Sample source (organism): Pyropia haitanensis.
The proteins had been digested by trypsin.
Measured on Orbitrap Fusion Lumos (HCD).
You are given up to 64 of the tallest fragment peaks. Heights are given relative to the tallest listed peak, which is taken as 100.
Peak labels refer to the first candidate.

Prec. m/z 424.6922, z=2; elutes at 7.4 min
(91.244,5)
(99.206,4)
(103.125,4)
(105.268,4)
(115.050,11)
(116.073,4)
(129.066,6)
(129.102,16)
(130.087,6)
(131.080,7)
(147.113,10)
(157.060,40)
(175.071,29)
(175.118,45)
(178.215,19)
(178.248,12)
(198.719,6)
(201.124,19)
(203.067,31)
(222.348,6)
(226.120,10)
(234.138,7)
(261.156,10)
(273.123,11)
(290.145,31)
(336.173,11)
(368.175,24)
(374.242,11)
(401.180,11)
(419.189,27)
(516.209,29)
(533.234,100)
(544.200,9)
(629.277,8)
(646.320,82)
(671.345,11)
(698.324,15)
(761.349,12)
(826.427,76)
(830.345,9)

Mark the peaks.
m/z 175.118: y1+ +R
m/z 290.145: y2+ +D
m/z 419.189: y3+ +E
m/z 533.234: y4+ +N
m/z 646.320: y5+ +L
m/z 761.349: y6+ +D
m/z 203.067: b2+ +SD
m/z 273.123: y2-NH3+
m/z 401.180: y3-H2O+
m/z 516.209: y4-NH3+
m/z 629.277: y5-NH3+
m/z 175.071: a2+

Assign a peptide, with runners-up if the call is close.
SDLNEDR
Certainty: very strong, 99%